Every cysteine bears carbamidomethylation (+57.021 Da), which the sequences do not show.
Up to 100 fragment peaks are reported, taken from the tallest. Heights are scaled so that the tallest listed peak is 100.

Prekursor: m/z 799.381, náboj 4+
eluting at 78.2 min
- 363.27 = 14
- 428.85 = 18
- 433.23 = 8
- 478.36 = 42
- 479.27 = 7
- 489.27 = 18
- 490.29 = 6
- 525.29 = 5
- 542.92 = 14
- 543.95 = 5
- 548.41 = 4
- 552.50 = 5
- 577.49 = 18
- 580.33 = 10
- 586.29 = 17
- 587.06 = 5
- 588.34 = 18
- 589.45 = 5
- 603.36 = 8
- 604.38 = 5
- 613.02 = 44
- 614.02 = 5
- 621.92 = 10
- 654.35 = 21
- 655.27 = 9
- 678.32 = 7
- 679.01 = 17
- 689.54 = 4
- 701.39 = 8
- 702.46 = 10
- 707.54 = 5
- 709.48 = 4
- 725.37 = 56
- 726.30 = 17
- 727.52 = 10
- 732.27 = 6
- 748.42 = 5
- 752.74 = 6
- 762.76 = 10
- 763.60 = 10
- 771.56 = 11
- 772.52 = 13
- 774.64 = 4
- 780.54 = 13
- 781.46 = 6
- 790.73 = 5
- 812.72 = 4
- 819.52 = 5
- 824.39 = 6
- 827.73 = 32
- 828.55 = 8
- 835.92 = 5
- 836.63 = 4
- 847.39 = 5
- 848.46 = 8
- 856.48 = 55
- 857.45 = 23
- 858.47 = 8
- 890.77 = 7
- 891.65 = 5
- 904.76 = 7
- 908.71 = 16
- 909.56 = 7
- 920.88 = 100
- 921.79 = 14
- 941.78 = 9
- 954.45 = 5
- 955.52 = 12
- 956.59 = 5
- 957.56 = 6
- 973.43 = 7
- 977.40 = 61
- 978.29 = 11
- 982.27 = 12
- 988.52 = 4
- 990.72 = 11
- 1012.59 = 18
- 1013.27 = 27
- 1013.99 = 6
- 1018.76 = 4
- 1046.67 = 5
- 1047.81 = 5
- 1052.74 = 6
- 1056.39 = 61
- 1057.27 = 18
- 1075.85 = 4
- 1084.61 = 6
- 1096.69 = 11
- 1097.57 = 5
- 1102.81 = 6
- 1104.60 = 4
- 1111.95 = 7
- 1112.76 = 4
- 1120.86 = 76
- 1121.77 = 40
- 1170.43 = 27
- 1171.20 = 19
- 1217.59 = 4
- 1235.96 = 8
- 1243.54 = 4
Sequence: HGSATAEAMVESALWEASLFEQVGFHDFK
Confidence: 0.90
Runners-up: none
Theoretical neutral mass: 3193.4815 Da | Explained intensity: 54% | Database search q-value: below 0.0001 | Species: Cutibacterium granulosum | Precursor neutral mass: 3193.495 Da | Stretches of unproven order: H1-A6, A17-E21, Q22-K29
Ion assignments:
| m/z | ion |
|---|---|
| 363.27 | b8(2+) |
| 428.85 | b9(2+) |
| 478.36 | b10(2+) |
| 489.27 | y8(2+) |
| 525.29 | b6 |
| 542.92 | b11(2+) |
| 586.29 | b12(2+) |
| 621.92 | b13(2+) |
| 654.35 | b7 |
| 655.27 | b7 isotope |
| 678.32 | b14(2+) |
| 725.37 | b8 |
| 726.30 | b8 isotope |
| 771.56 | b15(2+) |
| 780.54 | y20(3+) |
| 827.73 | y14(2+) |
| 835.92 | b16(2+) |
| 856.48 | b9 |
| 857.45 | b9 isotope |
| 920.88 | y15(2+) |
| 955.52 | b10 |
| 956.59 | b10 isotope |
| 977.40 | y8 or y16(2+) |
| 1012.59 | y17(2+) |
| 1056.39 | y18(2+) |
| 1084.61 | b11 |
| 1120.86 | y19(2+) |
| 1170.43 | y20(2+) |

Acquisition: The biological source of the sample is Cutibacterium granulosum DSM 20700. For digestion, trypsin was used. Instrument: Orbitrap Fusion Lumos (fragmentation by CID). Fragment m/z values are accurate only to about 0.5.